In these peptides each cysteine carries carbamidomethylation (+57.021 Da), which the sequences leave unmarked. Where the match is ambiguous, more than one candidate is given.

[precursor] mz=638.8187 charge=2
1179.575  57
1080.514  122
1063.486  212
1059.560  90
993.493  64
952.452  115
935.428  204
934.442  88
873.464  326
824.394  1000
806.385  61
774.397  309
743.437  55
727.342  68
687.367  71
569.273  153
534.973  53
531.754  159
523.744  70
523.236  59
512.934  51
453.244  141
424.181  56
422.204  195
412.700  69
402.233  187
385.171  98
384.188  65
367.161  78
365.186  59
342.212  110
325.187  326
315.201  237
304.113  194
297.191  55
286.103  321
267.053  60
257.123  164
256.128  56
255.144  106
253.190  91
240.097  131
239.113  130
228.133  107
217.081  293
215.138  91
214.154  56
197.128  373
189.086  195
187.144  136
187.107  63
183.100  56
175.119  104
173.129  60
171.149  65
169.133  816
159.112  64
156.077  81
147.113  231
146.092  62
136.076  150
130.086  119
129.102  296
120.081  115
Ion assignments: 120.08 = Imm-F | 129.10 = y1-H2O | 130.09 = y1-NH3 | 147.11 = y1 | 169.13 = a2 | 197.13 = b2 | 228.13 = VQ internal | 256.13 = PSA internal | 257.12 = QQ internal | 297.19 = a3 | 325.19 = b3 | 365.19 = y3 | 384.19 = QPSA internal | 412.70 = y8++ | 422.20 = y4 | 453.24 = b4 | 531.75 = y10-H2O++ | 569.27 = y5 | 727.34 = y7 | 806.39 = y8-H2O | 824.39 = y8 | 934.44 = y9-H2O | 935.43 = y9-NH3 | 952.45 = y9 | 1063.49 = y10-NH3 | 1080.51 = y10 | 1179.58 = y11
Candidate peptides:
1) PVQQPSAFGSMK (prob. 99%)
Modifications: none | Chemical formula: C56H89N15O17S | Monoisotopic mass: 1275.6282 Da | Share of listed intensity explained: 55% | Backbone bonds with an ion: 9 of 11 | From protein: Glycogen synthase kinase-3 beta (GSK3B, P49841) | Location: 16-27 | Precursor neutral mass: 1275.623 Da

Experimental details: Sample from Homo sapiens. Sample details: strain: hTERT ipn02.3 2lambda Schwann cell line; material: cultured Schwann cells; genotype: NF2 knockout; clone: NF2 knockout clone 3; medium: DMEM with 10% fetal bovine serum; extract: multiplexed kinase inhibitor bead (MIB) enrichment. Proteins were digested with trypsin. Spectra from Q Exactive HF, fragmentation method HCD.